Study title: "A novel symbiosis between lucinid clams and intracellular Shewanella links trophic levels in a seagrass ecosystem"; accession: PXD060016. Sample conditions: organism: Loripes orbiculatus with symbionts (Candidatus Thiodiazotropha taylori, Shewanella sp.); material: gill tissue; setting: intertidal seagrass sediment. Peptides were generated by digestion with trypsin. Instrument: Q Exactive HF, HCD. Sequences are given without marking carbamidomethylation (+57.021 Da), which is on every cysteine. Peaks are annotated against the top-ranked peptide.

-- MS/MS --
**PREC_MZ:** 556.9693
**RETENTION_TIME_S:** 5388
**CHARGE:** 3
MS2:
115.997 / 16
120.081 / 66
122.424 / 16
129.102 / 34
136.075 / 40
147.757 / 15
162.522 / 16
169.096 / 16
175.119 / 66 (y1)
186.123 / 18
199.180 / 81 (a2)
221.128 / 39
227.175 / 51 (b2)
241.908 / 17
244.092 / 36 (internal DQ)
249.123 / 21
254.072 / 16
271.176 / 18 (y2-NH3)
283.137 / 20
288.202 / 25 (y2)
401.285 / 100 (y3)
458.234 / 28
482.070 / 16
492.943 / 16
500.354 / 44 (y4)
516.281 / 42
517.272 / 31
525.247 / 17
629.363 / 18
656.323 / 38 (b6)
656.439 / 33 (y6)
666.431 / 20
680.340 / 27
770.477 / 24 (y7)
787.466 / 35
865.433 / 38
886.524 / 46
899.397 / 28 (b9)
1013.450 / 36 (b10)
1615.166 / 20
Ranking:
* LLDQGEAGDNVGVLLR | confident
Calculated monoisotopic mass: 1667.8842 Da; Precursor mass error: +1.1 ppm; Share of listed intensity explained: 45%; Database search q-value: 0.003; From protein: Elongation factor Tu (tuf, A0A9E4JWK0); Precursor neutral mass: 1667.886 Da